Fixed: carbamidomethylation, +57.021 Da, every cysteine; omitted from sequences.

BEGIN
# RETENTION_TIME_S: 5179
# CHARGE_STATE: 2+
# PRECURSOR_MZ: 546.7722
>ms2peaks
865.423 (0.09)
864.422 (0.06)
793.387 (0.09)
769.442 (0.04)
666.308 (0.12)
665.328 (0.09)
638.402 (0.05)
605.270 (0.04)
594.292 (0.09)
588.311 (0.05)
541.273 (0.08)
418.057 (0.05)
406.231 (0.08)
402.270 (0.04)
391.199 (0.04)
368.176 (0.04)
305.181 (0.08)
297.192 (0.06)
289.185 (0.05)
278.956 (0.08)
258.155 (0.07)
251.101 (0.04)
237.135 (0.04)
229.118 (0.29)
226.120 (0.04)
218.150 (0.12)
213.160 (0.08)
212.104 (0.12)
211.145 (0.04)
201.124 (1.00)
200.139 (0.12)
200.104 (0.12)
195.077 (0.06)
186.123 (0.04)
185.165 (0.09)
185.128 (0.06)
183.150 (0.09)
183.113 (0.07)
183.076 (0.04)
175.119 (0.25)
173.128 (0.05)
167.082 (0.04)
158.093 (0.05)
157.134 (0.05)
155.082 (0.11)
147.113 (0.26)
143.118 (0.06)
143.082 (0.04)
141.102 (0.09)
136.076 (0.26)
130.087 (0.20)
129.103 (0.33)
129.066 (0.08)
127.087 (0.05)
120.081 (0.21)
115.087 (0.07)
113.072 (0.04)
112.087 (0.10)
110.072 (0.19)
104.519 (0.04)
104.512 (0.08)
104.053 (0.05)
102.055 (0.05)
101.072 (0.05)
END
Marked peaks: y1 +K at 147.113; y2 +A at 218.150; y3 +S at 305.181; y4 +T at 406.231; y6 +GM at 594.292; y7 +A at 665.328; y9 +GA at 793.387; y10 +A at 864.422; b2 +DL at 229.118; y1-H2O at 129.103; y1-NH3 at 130.087; y2-H2O at 200.139; a2 at 201.124; int(AGA) at 200.104; imm M at 104.053
Leading candidate: DLAGAAGMTSAK
Conf.: 0.99
Mods: none | Monoisotopic mass: 1091.5281 Da | Error: +1.6 ppm | Cleavages seen: 8 of 11 | Organism: Bordetella bronchiseptica | Measured neutral mass: 1091.530 Da

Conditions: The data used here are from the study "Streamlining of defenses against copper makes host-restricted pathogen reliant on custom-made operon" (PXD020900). Source species: Bordetella bronchiseptica. Sample conditions: material: cells; medium: Stainer-Scholte medium. Proteins were proteolysed with trypsin. The instrument used was Q Exactive.